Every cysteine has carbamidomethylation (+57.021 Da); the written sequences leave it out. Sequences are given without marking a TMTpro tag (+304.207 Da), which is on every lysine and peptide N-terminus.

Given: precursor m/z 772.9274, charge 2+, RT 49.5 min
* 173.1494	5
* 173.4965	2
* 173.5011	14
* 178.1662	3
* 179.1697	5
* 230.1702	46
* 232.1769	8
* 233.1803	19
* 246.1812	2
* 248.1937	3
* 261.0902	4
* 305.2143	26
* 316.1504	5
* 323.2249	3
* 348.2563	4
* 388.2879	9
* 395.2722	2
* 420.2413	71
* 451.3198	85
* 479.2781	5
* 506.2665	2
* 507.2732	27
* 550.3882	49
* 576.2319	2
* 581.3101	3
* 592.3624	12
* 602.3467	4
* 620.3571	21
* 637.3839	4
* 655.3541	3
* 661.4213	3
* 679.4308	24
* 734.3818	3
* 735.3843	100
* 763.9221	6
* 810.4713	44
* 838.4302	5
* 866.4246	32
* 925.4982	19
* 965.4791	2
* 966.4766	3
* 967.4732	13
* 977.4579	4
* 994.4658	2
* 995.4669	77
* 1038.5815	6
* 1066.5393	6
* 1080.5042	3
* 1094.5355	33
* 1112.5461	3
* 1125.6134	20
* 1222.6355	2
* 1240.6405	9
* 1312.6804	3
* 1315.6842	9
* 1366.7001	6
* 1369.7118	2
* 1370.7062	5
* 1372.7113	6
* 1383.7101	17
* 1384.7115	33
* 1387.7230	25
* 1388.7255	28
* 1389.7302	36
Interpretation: DSLDMEVK (very high, 99%)
PTMs: only the fixed ones
Formula: C54[13C]14H115N11[15N]4O22S
Theoretical neutral mass: 1543.8413 Da
Mass error: -0.7 ppm
Share of listed intensity explained: 68%
Bonds covered: 7 of 7
Neutral mass: 1543.840 Da
Identified fragments: 735.3843 -> b4+; 451.3198 -> y1+; 995.4669 -> b6+; 420.2413 -> b1+; 550.3882 -> y2+; 810.4713 -> y4+; 1094.5355 -> b7+; 866.4246 -> b5+; 507.2732 -> b2+; 305.2143 -> intact tag; 679.4308 -> y3+; 620.3571 -> b3+; 1125.6134 -> y7+; 925.4982 -> y5+; 967.4732 -> a6+; 592.3624 -> a3+; 763.9221 -> precursor-H2O++; 1038.5815 -> y6+; 1066.5393 -> a7+; 479.2781 -> a2+; 316.1504 -> int. SLD; 838.4302 -> a5+; 602.3467 -> b3-H2O+; 977.4579 -> b6-H2O+; 261.0902 -> int. ME; 661.4213 -> y3-H2O+

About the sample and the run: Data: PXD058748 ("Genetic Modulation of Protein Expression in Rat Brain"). The analysed material came from Rattus norvegicus. Conditions of this sample: material: whole brain. Proteins were proteolysed with trypsin. The fragmentation method was HCD, and the measurements were made on Orbitrap Fusion.